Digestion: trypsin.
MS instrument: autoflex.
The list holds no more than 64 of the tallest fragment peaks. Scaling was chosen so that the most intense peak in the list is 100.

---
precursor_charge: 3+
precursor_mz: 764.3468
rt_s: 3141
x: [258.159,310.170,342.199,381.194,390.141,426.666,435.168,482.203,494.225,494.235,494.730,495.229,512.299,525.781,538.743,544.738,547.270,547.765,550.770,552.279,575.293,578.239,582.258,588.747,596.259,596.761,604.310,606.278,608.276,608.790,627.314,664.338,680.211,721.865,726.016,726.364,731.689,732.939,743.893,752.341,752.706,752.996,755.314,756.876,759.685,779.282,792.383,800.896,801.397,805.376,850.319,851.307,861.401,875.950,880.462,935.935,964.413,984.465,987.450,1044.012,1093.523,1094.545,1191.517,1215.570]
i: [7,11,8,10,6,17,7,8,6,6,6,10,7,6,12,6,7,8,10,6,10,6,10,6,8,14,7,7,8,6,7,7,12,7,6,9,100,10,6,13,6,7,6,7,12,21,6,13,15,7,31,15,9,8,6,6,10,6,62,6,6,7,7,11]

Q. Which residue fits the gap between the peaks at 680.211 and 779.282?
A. The step is 99.071; valine (V) has residue mass 99.068 and matches it.

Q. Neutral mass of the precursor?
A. With 1.00728 as the proton mass, (m/z − 1.00728) × 3 = 2290.019 Da.

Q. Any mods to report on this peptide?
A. Affirmative: phosphorylation on S1.

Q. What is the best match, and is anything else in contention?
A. S(ph)HNNFVAILDLPEGEHQYK [very high]

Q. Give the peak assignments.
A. 310.170 is y2; 342.199 is internal-ILD; 390.141 is b6^2; 435.168 is b4-H3PO4; 482.203 is b8^2; 494.225 is y8^2; 494.730 is y8^2 isotope; 538.743 is b9^2; 547.270 is b10-H3PO4^2; 550.770 is y9^2; 575.293 is y4; 596.259 is b10^2; 608.276 is y10^2; 680.211 is b5; 731.689 is precursor-H3PO4^3; 752.341 is b7-H3PO4; 756.876 is y13^2; 779.282 is b6; 850.319 is b7; 987.450 is y8; 1093.523 is b10-H3PO4; 1191.517 is b10; 1215.570 is y10

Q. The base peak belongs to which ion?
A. m/z 731.689 corresponds to precursor-H3PO4^3, i.e. the whole peptide after loss of phosphoric acid.